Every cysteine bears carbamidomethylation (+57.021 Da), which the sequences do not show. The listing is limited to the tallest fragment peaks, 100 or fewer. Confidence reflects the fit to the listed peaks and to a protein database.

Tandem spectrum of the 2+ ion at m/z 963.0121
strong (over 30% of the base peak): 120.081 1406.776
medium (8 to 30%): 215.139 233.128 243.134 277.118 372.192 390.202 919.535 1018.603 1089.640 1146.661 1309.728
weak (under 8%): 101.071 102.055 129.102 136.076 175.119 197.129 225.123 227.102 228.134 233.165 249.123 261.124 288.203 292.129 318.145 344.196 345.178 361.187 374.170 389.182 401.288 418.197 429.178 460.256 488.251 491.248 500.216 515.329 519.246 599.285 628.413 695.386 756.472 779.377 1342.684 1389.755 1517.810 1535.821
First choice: ELFEPYGAVYQINILR (confident)
Formula: C91H137N21O25
Error: +0.1 ppm
Explained intensity: 94%
Backbone bonds with an ion: 14 of 15
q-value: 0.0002
Organism: Danio rerio
Precursor neutral mass: 1924.010 Da
Matched peaks: [(101.071, "immonium Q"), (102.055, "a1"), (120.081, "immonium F"), (136.076, "immonium Y"), (175.119, "y1"), (215.139, "a2"), (225.123, "b2-H2O"), (227.102, "int(EP)"), (228.134, "int(IN)"), (233.128, "int(PY-CO)"), (243.134, "b2"), (249.123, "int(FE-CO)"), (261.124, "int(PY)"), (277.118, "int(FE)"), (288.203, "y2"), (292.129, "int(YQ)"), (318.145, "int(PYG)"), (372.192, "b3-H2O"), (374.170, "int(FEP)"), (389.182, "int(PYGA)"), (390.202, "b3"), (401.288, "y3"), (488.251, "int(PYGAV)"), (491.248, "a4"), (515.329, "y4"), (519.246, "b4"), (628.413, "y5"), (756.472, "y6"), (919.535, "y7"), (1018.603, "y8"), (1089.640, "y9"), (1146.661, "y10"), (1309.728, "y11"), (1389.755, "y12-NH3"), (1406.776, "y12"), (1517.810, "y13-H2O"), (1535.821, "y13")]

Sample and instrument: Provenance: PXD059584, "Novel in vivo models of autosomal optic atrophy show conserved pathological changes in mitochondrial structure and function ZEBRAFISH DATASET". Sample origin: Danio rerio. Recorded for this sample: material: larval heads. Digestion: trypsin. Instrument = Q Exactive. Peaks come from MaxQuant's processed lists, in which most multiply charged fragments are given as 1+.